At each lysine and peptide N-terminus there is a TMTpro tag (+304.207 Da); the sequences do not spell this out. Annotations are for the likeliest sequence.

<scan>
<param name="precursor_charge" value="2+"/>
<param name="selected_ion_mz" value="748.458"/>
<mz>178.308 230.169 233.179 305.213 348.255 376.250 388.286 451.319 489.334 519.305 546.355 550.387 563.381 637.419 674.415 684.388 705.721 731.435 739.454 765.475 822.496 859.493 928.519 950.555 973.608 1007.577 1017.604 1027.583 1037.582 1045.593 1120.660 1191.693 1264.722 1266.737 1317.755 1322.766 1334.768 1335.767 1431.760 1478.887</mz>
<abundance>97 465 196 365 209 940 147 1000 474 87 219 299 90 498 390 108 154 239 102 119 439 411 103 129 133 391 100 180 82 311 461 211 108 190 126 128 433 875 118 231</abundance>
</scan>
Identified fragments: 451.319 is y1 +K, 550.387 is y2 +V, 637.419 is y3 +S, 765.475 is y4 +Q, 822.496 is y5 +G, 950.555 is y6 +Q, 1007.577 is y7 +G, 1120.660 is y8 +L, 376.250 is b1 +A, 489.334 is b2 +L, 546.355 is b3 +G, 674.415 is b4 +Q, 731.435 is b5 +G, 859.493 is b6 +Q, 1045.593 is b8 +SV, 928.519 is b7-18, 1027.583 is b8-18, 348.255 is a1, 1017.604 is a8, 739.454 is p-18(2+), 305.213 is whole tag
Leading candidate: ALGQGQSVK
Estimated confidence: 0.99
Modified residues: only the fixed ones | Formula: C53[13C]14H116N14[15N]4O19 | Theoretical neutral mass: 1494.9015 Da | Bonds covered: 8 of 8 | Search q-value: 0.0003 | Source protein: Nicotinamide/nicotinic acid mononucleotide adenylyltransferase 3 (Nmnat3, Q99JR6) | Species: Mus musculus

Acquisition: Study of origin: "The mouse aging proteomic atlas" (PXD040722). The biological source of the sample is Mus musculus. Conditions of this sample: strain: C57BL/6J; genotype: wild type; mixed in run: ages 6, 15, 24 and 30 months. Protein cleavage by trypsin. MS/MS acquired on Orbitrap Fusion Lumos.